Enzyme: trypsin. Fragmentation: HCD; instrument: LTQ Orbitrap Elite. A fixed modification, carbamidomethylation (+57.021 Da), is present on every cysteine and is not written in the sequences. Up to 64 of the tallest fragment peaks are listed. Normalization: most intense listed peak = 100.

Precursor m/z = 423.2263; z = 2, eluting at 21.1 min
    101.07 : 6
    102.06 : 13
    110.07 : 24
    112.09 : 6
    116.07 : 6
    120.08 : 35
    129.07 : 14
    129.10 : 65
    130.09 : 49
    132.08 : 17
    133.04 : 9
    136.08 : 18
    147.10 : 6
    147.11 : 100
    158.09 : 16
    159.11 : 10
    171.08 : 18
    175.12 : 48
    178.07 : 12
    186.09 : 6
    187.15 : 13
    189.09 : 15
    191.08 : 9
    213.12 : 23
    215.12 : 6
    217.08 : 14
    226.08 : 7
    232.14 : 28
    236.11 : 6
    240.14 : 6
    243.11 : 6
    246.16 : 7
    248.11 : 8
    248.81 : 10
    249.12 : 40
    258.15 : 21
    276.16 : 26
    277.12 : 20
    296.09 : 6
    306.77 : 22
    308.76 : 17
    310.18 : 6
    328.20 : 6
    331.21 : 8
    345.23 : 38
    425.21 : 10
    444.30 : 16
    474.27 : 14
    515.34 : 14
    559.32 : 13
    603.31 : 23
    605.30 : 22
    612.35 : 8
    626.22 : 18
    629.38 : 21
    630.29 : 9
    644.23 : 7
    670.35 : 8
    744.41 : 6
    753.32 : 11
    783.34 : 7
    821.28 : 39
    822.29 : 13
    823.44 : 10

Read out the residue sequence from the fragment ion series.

Converting the precursor at m/z 423.2263 (2+) to neutral mass gives 844.438 Da.

Stepping through the y ions from the C-terminus, beginning from water plus a proton (19.018):
y1 175.12: +156.10 = R
y2 246.16: +71.04 = A
y3 345.23: +99.07 = V
y4 444.30: +99.07 = V
y5 515.34: +71.04 = A
y6 629.38: +114.04 = N
y7 744.41: +115.03 = D
Delta (MH+ - last y): 101.04 = T

The peptide assignment is TDNAVVAR, for which the calculated mass is 844.440 Da.

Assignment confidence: 90%
Assignments: immonium R-17 112.09, y1-17 158.09, y1 175.12, a2 189.09, b2 217.08, y2 246.16, y3-17 328.20, y3 345.23, y4 444.30, y5 515.34, y6-17 612.35, y6 629.38, y7 744.41